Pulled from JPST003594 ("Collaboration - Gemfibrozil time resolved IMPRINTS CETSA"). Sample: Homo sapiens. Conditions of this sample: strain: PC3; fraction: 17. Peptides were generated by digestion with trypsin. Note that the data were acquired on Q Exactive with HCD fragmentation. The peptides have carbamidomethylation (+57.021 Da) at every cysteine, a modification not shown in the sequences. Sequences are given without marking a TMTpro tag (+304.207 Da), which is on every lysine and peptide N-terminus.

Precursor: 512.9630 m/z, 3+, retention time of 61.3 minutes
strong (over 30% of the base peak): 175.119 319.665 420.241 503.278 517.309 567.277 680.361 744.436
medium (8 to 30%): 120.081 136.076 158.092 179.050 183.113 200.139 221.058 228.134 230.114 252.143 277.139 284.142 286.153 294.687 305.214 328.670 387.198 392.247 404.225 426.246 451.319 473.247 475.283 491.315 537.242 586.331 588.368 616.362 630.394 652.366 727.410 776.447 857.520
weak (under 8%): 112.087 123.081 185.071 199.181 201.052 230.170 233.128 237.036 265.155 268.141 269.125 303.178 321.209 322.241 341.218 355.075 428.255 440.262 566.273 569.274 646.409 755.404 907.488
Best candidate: DM[+15.9949]LINILTQR (prob. 0.99)
PTMs: oxidation on M2; Chemical formula: C60[13C]7H118N16[15N]2O20S; Monoisotopic mass: 1535.8666 Da; Precursor mass error: +0.4 ppm; Bond coverage: 9 of 9; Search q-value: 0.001; Protein match: Annexin A10 (ANXA10, Q9UJ72); Protein positions: 38-47; Protein's organism: Homo sapiens; Neutral mass: 1535.867 Da; Stretches of unproven order: none
Peak labels:
  175.119 y1
  303.178 y2
  404.225 y3
  517.309 y4
  630.394 y5
  744.436 y6
  857.520 y7
  420.241 b1
  567.277 b2
  680.361 b3
  907.488 b5
  158.092 y1-NH3
  286.153 y2-NH3
  387.198 y3-NH3
  727.410 y6-NH3
  503.278 b2-CH4SO
  616.362 b3-CH4SO
  392.247 a1
  652.366 a3
  200.139 internal IN-CO
  228.134 internal IN
  230.114 internal TQ
  341.218 internal LIN
  112.087 imm(R-NH3)
  305.214 whole tag